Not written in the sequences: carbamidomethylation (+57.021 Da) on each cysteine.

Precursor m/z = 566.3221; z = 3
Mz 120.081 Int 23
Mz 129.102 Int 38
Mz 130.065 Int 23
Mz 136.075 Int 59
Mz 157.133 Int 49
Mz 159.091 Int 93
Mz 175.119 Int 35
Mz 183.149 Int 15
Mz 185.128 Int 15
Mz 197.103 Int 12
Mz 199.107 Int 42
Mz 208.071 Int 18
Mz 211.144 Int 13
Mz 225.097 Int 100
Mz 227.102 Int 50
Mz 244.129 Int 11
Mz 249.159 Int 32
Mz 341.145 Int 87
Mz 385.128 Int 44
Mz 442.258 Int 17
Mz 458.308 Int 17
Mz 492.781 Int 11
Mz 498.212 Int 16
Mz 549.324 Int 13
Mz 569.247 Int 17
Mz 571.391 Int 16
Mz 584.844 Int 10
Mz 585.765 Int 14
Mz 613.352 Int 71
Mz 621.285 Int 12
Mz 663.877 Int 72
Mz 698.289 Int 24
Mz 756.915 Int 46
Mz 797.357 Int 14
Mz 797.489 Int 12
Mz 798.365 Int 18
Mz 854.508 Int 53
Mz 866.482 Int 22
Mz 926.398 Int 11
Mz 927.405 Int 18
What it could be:
1. ALWTGALTPGRDAVLR (0.99)
Elemental formula: C76H125N23O21
Theoretical neutral mass: 1695.9420 Da
Precursor error: +1.4 ppm
Explained intensity: 37%
Cleavages seen: 9 of 15
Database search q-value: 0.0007
Neutral mass: 1695.944 Da
Peak assignments: y1 = 175.119, y4 = 458.308, y8^2 = 442.258, y9^2 = 492.781, y10^2 = 549.324, y11^2 = 584.844, y12^2 = 613.352, y13^2 = 663.877, y14^2 = 756.915, b2 = 185.128, y8-NH3 = 866.482, a2 = 157.133, imm(W) = 159.091

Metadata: The digestion used trypsin.